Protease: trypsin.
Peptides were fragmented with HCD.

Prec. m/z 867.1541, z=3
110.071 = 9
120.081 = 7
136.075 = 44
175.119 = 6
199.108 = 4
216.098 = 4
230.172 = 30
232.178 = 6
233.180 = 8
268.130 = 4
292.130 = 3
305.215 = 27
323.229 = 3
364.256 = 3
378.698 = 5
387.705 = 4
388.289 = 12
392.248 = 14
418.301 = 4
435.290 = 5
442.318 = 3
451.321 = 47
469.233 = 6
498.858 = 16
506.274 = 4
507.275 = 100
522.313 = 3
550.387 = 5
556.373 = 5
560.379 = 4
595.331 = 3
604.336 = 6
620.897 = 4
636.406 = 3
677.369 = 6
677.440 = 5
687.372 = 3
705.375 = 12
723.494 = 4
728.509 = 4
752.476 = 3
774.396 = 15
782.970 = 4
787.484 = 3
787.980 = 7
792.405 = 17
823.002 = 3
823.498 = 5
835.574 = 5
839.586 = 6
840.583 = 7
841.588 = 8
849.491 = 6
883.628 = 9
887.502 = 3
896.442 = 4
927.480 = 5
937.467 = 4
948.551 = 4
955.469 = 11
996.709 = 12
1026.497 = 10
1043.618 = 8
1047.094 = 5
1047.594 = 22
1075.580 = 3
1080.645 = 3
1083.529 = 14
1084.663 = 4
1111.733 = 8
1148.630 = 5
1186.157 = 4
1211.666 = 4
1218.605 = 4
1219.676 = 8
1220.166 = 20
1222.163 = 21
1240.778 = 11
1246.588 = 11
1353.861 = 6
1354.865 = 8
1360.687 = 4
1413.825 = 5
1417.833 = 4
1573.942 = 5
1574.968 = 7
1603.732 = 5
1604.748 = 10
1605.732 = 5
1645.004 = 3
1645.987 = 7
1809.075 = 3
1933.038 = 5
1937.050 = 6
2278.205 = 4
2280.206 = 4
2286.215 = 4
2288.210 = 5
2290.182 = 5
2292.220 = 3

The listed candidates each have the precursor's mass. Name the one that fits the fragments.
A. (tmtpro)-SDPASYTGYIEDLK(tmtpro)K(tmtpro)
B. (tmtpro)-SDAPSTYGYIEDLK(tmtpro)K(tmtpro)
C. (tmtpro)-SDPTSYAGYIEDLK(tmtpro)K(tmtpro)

(C)

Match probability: 99%
Labelled peaks: 451.321 = y1, 883.628 = y2, 442.318 = y2(2+), 996.709 = y3, 498.858 = y3(2+), 1111.733 = y4, 556.373 = y4(2+), 1240.778 = y5, 620.897 = y5(2+), 1353.861 = y6, 677.440 = y6(2+), 1573.942 = y8, 787.484 = y8(2+), 1645.004 = y9, 823.002 = y9(2+), 1047.094 = y13(2+), 392.248 = b1, 507.275 = b2, 604.336 = b3, 705.375 = b4, 792.405 = b5, 955.469 = b6, 1026.497 = b7, 1083.529 = b8, 1246.588 = b9, 1603.732 = b12, 687.372 = b4-H2O, 774.396 = b5-H2O, 937.467 = b6-H2O, 364.256 = a1, 927.480 = a6, 1218.605 = a9, 199.108 = int PT, 292.130 = int YAG, 136.075 = immonium Y, 305.215 = intact tag, 823.498 = y9(2+)+i, 1354.865 = y6+i